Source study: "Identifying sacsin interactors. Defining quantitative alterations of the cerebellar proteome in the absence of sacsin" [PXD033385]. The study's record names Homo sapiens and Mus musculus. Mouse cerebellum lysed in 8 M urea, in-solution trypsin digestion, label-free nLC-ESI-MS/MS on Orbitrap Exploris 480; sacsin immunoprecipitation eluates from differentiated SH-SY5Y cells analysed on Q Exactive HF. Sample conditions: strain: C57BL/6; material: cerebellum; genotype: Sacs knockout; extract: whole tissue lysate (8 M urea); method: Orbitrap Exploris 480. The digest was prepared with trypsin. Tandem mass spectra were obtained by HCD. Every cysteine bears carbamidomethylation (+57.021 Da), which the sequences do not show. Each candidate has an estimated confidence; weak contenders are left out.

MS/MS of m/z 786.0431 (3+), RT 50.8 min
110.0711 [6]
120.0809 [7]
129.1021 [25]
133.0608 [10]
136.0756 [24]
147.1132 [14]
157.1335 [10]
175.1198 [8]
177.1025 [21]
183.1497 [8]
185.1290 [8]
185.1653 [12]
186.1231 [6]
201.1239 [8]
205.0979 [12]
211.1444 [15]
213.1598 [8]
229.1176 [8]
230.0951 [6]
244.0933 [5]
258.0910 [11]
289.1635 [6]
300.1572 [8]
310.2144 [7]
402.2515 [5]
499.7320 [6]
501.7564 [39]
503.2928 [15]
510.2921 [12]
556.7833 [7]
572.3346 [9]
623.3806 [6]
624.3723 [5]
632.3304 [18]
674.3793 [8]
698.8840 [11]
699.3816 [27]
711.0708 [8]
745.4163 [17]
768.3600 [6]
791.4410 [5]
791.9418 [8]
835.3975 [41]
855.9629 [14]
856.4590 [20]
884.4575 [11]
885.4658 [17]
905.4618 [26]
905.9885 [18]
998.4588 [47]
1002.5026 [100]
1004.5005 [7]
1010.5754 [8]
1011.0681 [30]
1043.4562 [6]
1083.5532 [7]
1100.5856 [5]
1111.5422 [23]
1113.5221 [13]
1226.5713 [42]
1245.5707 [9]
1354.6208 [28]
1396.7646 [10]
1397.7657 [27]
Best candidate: ALYRTDDYLDQPCLETINR
Chance of being right: 0.99
Modified residues: only the fixed ones; Elemental formula: C101H158N28O35S; Calculated monoisotopic mass: 2355.1165 Da; Error: -3.8 ppm; Explained intensity: 55%; Species: Mus musculus; Observed mass: 2355.107 Da; Specificity: one end was not made by the enzyme
Annotation:
136.0756	Y immonium
157.1335	a2
175.1198	y1
185.1290	b2
201.1239	internal-LD-CO
229.1176	internal-LD
230.0951	internal-PC-CO
244.0933	internal-DQ
258.0910	internal-PC
289.1635	y2
402.2515	y3
499.7320	b8^2+
501.7564	y8^2+
503.2928	y4
556.7833	y9-H2O^2+
632.3304	y5
745.4163	y6
835.3975	b7
905.4618	y7
998.4588	b8
1002.5026	y8
1083.5532	a9
1111.5422	b9
1113.5221	y9-NH3
1226.5713	b10
1245.5707	y10
1354.6208	b11